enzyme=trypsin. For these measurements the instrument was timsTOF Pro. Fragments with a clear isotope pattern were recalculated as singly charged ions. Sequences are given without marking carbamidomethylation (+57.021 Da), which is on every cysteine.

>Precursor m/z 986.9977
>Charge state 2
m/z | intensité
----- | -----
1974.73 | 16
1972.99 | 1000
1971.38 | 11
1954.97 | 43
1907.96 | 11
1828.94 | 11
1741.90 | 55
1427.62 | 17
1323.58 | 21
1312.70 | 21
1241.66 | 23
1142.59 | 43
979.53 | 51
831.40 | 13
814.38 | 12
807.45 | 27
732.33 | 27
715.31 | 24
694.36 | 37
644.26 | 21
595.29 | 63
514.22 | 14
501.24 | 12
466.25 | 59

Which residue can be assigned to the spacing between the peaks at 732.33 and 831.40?
The difference is 99.07, which corresponds to valine (V), residue mass 99.07.

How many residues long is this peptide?
Peptide length = 19 residues.

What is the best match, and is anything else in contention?
  SGSPANFAVYTALVEPHGR - firm

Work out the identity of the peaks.
y4 466.25 | y5 595.29 | y6 694.36 | y7 807.45 | y9 979.53 | y10 1142.59 | y11 1241.66 | y12 1312.70 | y16 1741.90 | y17 1828.94 | b6 514.22 | b8 732.33 | b9 831.40 | b7-NH3 644.26 | b8-NH3 715.31 | precursor 1972.99 | internal-PANFA 501.24

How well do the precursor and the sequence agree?
Compared with the calculated m/z (986.9974), the error amounts to +0.3 ppm.